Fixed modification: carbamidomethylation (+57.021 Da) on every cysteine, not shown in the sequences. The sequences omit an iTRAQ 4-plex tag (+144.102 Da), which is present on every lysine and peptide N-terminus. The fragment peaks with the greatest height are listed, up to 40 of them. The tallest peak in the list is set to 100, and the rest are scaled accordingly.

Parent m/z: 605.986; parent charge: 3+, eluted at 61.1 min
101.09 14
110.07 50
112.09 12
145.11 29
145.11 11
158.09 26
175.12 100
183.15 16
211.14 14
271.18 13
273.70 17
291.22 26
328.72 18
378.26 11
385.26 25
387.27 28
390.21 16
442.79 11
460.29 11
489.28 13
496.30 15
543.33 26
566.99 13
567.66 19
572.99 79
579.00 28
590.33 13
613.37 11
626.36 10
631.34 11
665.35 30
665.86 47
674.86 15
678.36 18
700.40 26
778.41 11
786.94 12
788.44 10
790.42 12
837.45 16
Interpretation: TTITTTTSSSTTVGSAR
Est. probability: 0.90
Not ruled out: nothing close
Modifications: only the fixed ones
Share of listed intensity explained: 29%
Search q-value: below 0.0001
Protein: Myeloid-associated differentiation marker (Myadm, O35682)
Neutral mass: 1814.936 Da
Residues whose order the peaks leave open: T1-I3, T4-S9, S10-T11, G14-A16
Marked peaks:
| m/z | ion |
|---|---|
| 175.12 | y1 |
| 145.11 | tag ion |
| 543.33 | b4-H2O |
| 158.09 | y1-NH3 |
| 390.21 | y4 |
| 489.28 | y5 |
| 590.33 | y6 |
| 112.09 | immonium R-NH3 |
| 778.41 | y8 |
| 460.29 | b3 |

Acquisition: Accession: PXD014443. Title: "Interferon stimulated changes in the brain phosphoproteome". Origin (species): Mus musculus. The study asks how type I interferon (IFN-α) changes protein phosphorylation in the brain. Primary mouse microglia and astrocytes were treated with IFN-α for 0, 5, 15 and 30 min, and cerebella of transgenic GIFN39 mice with brain-targeted IFN-α production were compared with wild-type mice. Conditions were multiplexed with isobaric labels, and peptides were split into phospho-enriched and non-phosphorylated populations with HILIC fractionation. Recorded for this sample: material: primary astrocytes; extract: singly phosphorylated peptides; fraction: 2. Proteins were cut into peptides with trypsin. The instrument in this experiment was Q Exactive.